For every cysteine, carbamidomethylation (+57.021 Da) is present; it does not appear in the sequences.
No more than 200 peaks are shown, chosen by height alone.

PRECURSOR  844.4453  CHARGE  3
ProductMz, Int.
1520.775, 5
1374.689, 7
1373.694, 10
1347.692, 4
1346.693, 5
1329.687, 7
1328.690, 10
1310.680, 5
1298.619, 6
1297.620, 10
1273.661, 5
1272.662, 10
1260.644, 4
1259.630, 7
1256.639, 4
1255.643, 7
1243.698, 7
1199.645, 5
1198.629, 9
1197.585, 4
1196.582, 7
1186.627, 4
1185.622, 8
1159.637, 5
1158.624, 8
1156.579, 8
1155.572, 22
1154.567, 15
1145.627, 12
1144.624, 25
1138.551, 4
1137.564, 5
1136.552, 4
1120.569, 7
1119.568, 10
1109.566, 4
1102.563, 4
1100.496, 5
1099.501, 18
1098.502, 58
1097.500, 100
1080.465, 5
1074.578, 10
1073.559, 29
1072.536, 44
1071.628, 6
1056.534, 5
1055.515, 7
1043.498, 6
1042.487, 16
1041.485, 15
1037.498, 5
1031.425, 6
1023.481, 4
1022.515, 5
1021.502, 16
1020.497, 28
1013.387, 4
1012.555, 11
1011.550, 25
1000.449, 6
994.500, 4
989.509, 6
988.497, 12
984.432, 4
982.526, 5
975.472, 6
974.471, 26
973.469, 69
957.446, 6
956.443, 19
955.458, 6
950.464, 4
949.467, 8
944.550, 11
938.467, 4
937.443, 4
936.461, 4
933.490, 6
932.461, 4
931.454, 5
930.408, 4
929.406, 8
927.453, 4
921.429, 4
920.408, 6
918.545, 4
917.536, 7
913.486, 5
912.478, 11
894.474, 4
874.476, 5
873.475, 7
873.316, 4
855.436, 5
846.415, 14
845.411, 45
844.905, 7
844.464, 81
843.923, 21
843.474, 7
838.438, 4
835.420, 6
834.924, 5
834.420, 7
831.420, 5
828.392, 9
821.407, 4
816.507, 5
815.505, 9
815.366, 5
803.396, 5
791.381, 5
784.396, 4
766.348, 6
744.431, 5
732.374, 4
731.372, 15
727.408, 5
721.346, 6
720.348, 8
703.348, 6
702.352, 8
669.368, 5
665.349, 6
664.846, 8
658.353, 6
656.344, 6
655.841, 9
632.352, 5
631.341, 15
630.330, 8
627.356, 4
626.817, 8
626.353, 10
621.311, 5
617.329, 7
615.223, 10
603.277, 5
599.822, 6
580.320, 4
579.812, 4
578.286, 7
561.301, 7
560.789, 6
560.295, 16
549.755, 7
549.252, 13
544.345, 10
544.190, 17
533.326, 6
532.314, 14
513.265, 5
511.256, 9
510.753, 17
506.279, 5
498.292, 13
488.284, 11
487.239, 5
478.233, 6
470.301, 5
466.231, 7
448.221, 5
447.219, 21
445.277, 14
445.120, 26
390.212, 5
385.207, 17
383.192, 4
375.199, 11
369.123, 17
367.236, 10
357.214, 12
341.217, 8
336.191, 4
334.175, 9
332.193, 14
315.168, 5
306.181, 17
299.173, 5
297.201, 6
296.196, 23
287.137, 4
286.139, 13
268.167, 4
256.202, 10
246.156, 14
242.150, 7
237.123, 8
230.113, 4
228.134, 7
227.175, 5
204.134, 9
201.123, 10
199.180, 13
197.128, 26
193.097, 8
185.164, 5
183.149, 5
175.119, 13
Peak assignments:
ion	m/z
y8	973.469
y9	1072.536
y8 M+1	974.471
b10	1011.550
y8-NH3	956.443
b4	385.207
y6	731.372
y2	246.156
b3	286.139
y1	175.119
b5	498.292
a4	357.214
y4	488.284
b9	912.478
y3	375.199
b10 M+1	1012.555
b13-H2O	1328.690
y11	1272.662
y12	1373.694
b6	626.353
y7-NH3	828.392
y10	1185.622
b11	1158.624
int. VIQ	341.217
y9-NH3	1055.515
b13-H2O M+1	1329.687
y5	617.329
y11-NH3	1255.643
y12 M+1	1374.689
y8-H2O²⁺	478.233
y8 M+2	975.472
y8-NH3 M+1	957.446
y8-H2O	955.458
b9 M+1	913.486
y8²⁺	487.239
b11 M+1	1159.637
b13	1346.693
y11 M+1	1273.661
y13	1520.775
b7	727.408
y10 M+1	1186.627
b6 M+1	627.356
y11-NH3 M+1	1256.639
b9-H2O	894.474
int. QTG	287.137
b13 M+1	1347.692
precursor-H2O³⁺	838.438
y6 M+1	732.374
ID: LGDVIQTGQVFTSLVQNNELEAR (99%)
PTMs: none
Mass error: +4.5 ppm
Intensity explained: 26%
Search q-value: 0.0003
Precursor neutral mass: 2530.314 Da
Residues whose order the peaks leave open: L1-D3, G8-Q9, Q16-N17

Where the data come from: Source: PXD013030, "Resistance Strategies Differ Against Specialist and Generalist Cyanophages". Sample details: organism: Synechococcus; treatment: cyanophage infection. The proteins were cleaved with trypsin. Acquisition: HCD on Q Exactive.